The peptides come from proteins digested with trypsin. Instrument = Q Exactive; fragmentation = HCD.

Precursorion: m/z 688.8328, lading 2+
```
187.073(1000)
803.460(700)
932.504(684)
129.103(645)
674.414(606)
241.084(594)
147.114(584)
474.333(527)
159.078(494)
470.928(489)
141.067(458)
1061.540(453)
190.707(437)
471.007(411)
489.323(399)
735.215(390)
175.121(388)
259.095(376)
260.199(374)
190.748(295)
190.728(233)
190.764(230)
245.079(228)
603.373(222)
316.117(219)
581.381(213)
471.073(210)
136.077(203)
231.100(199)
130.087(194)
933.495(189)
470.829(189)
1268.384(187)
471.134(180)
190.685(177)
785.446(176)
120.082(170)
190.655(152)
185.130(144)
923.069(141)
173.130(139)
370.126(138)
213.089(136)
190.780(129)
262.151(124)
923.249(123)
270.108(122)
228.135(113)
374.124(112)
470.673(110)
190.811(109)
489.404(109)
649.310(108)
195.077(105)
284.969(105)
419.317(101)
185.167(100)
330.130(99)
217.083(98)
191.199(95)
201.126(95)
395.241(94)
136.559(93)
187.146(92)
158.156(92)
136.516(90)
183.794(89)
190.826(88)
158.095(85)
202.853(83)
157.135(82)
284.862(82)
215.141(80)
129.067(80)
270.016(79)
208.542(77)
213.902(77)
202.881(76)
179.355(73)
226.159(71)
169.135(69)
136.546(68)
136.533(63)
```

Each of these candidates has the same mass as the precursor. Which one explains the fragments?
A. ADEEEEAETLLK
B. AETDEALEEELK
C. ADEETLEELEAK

The answer is A. Count the b and y ions that match: 10 for A, 2 for B and 5 for C.

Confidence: 99%
Peaks accounted for: y1-H2O (129.103), y1-NH3 (130.087), y1 (147.114), a2 (159.078), b2 (187.073), y2 (260.199), b3 (316.117), internal EEA (330.130), internal DEE (374.124), y4 (474.333), y5 (603.373), y6 (674.414), y7-H2O (785.446), y7 (803.460), y8 (932.504), y9 (1061.540)